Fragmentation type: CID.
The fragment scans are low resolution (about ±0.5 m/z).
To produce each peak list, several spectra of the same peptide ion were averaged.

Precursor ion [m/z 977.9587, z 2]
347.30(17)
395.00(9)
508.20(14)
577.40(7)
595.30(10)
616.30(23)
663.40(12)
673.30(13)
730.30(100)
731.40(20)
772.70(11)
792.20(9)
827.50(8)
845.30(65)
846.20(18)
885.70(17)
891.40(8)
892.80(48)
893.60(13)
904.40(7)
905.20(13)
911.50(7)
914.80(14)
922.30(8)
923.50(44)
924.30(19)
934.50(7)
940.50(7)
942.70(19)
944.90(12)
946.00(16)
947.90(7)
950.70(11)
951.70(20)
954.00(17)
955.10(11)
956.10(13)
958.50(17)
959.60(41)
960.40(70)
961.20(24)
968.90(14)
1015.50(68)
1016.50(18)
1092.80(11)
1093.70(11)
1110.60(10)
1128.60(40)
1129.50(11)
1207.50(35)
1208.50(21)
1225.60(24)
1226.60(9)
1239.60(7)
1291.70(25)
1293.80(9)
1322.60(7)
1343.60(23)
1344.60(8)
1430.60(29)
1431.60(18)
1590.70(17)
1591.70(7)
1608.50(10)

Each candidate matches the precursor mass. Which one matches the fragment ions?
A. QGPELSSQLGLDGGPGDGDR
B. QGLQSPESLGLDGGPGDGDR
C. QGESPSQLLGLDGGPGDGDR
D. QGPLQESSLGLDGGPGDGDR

A; QGPELSSQLGLDGGPGDGDR. b and y ions with a match: 18 for A, 16 for B, 15 for C and 16 for D.

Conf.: near certain
Annotation: 730.30 [y8], 1015.50 [y11], 845.30 [y9], 923.50 [b9-NH3], 1128.60 [y12], 1207.50 [b12-H2O], 1430.60 [y15], 1225.60 [b12], 616.30 [y6], 1343.60 [y14], 1208.50 [b12-H2O isotope], 731.40 [y8 isotope], 846.20 [y9 isotope], 1431.60 [y15 isotope], 1016.50 [y11 isotope], 1590.70 [b17-H2O], 885.70 [y18++], 958.50 [y10], 347.30 [y3], 968.90 [precursor-H2O++], 508.20 [b5-NH3], 673.30 [y7], 663.40 [y14-H2O++], 1129.50 [y12 isotope], 595.30 [b6-NH3], 1110.60 [b11], 1226.60 [b12 isotope], 1344.60 [y14 isotope], 827.50 [b8], 940.50 [b9], 1322.60 [b14-NH3], 1239.60 [y13-NH3]